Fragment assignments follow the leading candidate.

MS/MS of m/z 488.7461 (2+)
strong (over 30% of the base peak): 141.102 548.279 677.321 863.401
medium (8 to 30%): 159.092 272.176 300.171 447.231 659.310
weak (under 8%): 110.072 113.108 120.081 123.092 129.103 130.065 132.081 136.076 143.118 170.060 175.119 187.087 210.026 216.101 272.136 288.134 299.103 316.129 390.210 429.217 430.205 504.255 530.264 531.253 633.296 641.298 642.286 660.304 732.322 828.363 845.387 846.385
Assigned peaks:
175.12,y1 +R
390.21,y3 +TN
447.23,y4 +G
548.28,y5 +T
677.32,y6 +E
863.40,y7 +W
300.17,b2 +IW
429.22,b3 +E
530.26,b4 +T
272.14,y2-NH3
430.21,y4-NH3
531.25,y5-NH3
659.31,y6-H2O
845.39,y7-H2O
272.18,a2
288.13,internal WE-CO
316.13,internal WE
159.09,W immonium
Peptide call: IWETGTNR
Confidence in the match: 0.99
PTMs: none | Chemical formula: C42H65N13O14 | Calculated monoisotopic mass: 975.4774 Da | Mass error: +0.3 ppm | Explained intensity: 74% | Cleavages seen: 6 of 7

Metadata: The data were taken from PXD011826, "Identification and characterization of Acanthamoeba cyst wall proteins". The origin of the sample is Acanthamoeba castellanii str. Neff. Recorded for this sample: strain: Neff; material: purified mature cyst walls. Enzyme used for proteolysis: trypsin.